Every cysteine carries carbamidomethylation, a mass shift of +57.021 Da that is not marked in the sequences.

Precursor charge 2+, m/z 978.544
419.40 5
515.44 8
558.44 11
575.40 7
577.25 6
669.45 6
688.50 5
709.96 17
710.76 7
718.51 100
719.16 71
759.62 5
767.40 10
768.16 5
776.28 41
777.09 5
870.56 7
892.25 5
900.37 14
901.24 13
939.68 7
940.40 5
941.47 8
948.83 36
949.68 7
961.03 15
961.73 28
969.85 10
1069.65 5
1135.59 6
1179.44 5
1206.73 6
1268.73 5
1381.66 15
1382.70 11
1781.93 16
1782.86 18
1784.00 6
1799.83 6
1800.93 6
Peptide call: YLEDVIAHKQAIPFRR (secure)
Modified residues: none; Molecular formula: C90H142N26O23; Monoisotopic mass: 1955.0741 Da; Explained intensity: 51%; Cleavages seen: 7 of 15; Stretches of unproven order: Y1-D4, V5-H8, P13-R15
Marked peaks:
419.40 5 n/a
515.44 8 n/a
558.44 11 y4-NH3
575.40 7 y4
577.25 6 n/a
669.45 6 n/a
688.50 5 y5
709.96 17 n/a
710.76 7 n/a
718.51 100 y12++
719.16 71 n/a
759.62 5 y6
767.40 10 y13-H2O++ or y13-NH3++
768.16 5 n/a
776.28 41 y13++ or a7
777.09 5 n/a
870.56 7 y7-NH3
892.25 5 n/a
900.37 14 n/a
901.24 13 n/a
939.68 7 n/a
940.40 5 n/a
941.47 8 b8
948.83 36 n/a
949.68 7 n/a
961.03 15 n/a
961.73 28 n/a
969.85 10 parent-H2O++
1069.65 5 b9
1135.59 6 y9-NH3
1179.44 5 b10-H2O
1206.73 6 y10-NH3
1268.73 5 b11
1381.66 15 b12
1382.70 11 b12 M+1
1781.93 16 b15
1782.86 18 b15 M+1
1784.00 6 n/a
1799.83 6 n/a
1800.93 6 n/a

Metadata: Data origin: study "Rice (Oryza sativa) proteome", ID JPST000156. Biological source: Oryza sativa. Shotgun proteogenomics of undifferentiated cultured rice cells to build a proteome database that maps peptides to the rice genome and finds novel gene features. Tryptic digests were analysed unfractionated or after strong cation exchange or isoelectric focusing fractionation. Experimental condition: material: undifferentiated cultured cells; extract: tryptic digest. Digestion was done with trypsin. The experiment used LTQ Orbitrap as its mass spectrometer. Expect fragment mass errors of up to 0.5 m/z.